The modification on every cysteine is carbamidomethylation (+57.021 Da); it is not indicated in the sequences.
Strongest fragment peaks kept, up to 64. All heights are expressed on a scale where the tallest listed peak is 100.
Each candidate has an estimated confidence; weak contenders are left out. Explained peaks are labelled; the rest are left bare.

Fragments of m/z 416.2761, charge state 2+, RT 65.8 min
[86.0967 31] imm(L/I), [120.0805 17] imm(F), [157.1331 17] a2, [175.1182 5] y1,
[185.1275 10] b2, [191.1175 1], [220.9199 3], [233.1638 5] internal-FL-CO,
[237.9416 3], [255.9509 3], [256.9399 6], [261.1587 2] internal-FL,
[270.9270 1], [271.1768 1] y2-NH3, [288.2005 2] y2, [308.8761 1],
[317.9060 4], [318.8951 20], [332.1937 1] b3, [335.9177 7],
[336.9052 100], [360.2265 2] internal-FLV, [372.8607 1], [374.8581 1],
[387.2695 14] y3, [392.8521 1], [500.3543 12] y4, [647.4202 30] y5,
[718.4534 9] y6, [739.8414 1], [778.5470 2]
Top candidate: LAFLVLR
Estimated probability: 98%
Calculated monoisotopic mass: 830.5378 Da
Matched intensity: 50%
Backbone bonds with an ion: 6 of 6
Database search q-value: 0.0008
Measured neutral mass: 830.538 Da

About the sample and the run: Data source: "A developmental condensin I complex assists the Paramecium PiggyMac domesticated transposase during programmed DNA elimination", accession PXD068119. The sample originates from Paramecium tetraurelia. Cleavage enzyme: trypsin. The experiment used timsTOF Pro 2 as its mass spectrometer.